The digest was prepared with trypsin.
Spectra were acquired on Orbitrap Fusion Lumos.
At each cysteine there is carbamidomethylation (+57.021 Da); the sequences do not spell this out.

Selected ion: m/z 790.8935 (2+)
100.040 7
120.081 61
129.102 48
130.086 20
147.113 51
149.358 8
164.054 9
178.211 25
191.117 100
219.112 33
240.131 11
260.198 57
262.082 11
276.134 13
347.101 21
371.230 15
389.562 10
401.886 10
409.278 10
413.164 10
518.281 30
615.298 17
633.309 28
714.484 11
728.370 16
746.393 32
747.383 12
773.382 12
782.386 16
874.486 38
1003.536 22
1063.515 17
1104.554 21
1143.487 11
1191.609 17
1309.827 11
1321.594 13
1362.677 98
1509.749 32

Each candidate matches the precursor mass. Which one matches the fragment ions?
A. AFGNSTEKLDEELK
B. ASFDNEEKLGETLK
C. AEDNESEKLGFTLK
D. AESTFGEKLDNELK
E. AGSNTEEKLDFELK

A; AFGNSTEKLDEELK. Matched b and y ions by option: 14 for A, 4 for B, 4 for C, 4 for D and 4 for E.

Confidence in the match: very high, 99%
Ions assigned: {"120.081": "immonium F", "129.102": "y1-H2O+", "130.086": "y1-NH3+", "147.113": "y1+", "191.117": "a2+", "219.112": "b2+", "260.198": "y2+", "276.134": "b3+", "371.230": "y3-H2O+", "518.281": "y4+", "615.298": "y5-H2O+", "633.309": "y5+", "746.393": "y6+", "782.386": "precursor-NH3++", "874.486": "y7+", "1003.536": "y8+", "1063.515": "b10+", "1191.609": "y10+", "1321.594": "b12+", "1362.677": "y12+", "1509.749": "y13+"}